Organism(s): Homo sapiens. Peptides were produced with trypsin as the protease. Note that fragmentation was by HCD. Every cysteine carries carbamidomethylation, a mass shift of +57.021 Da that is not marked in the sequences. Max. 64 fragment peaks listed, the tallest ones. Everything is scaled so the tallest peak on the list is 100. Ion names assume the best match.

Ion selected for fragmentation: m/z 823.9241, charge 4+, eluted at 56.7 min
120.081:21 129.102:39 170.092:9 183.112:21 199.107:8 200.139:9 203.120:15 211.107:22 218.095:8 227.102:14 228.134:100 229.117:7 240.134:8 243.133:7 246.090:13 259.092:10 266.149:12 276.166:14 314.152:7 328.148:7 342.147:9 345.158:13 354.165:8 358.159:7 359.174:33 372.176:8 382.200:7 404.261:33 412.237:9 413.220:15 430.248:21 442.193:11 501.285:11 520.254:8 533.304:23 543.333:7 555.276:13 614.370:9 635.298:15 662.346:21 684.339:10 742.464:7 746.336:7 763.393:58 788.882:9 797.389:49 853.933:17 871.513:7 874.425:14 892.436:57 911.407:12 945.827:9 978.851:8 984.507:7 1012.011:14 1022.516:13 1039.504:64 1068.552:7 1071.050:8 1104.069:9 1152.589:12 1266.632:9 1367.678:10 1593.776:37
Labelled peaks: {"404.261": "y3+", "533.304": "y4+", "662.346": "y5+", "763.393": "y6+", "382.200": "y6++", "892.436": "y7+", "1039.504": "y8+", "520.254": "y8++", "1152.589": "y9+", "1266.632": "y10+", "1367.678": "y11+", "684.339": "y11++", "1593.776": "y13+", "797.389": "y13++", "853.933": "y14++", "1012.011": "y17++", "1068.552": "y18++", "1104.069": "y19++", "945.827": "y24+++", "1022.516": "y26+++", "228.134": "b2+", "359.174": "b3+", "1071.050": "b19++", "129.102": "y1-H2O+", "874.425": "y7-H2O+", "788.882": "y13-NH3++", "211.107": "b2-NH3+", "342.147": "b3-NH3+", "200.139": "a2+", "199.107": "PE-CO internal", "218.095": "NM-CO internal", "227.102": "PE internal", "229.117": "VE internal", "243.133": "EL internal", "246.090": "NM internal", "259.092": "EE internal", "328.148": "PET internal", "345.158": "NMV internal", "354.165": "EEL-H2O internal", "358.159": "VEE internal", "372.176": "EEL internal", "430.248": "LGMK internal", "442.193": "PETN internal", "555.276": "PETNL internal", "120.081": "F immonium"}
Likeliest peptide: INMVEELEKALGMKLPETNLFETEETRK
Certainty: secure, 99%
PTMs: none | Monoisotopic mass: 3291.6731 Da | Matched intensity: 82% | Cleavages seen: 17 of 27 | Protein match: Lysine--tRNA ligase (KARS1, Q15046) | Species: Homo sapiens | Precursor neutral mass: 3291.667 Da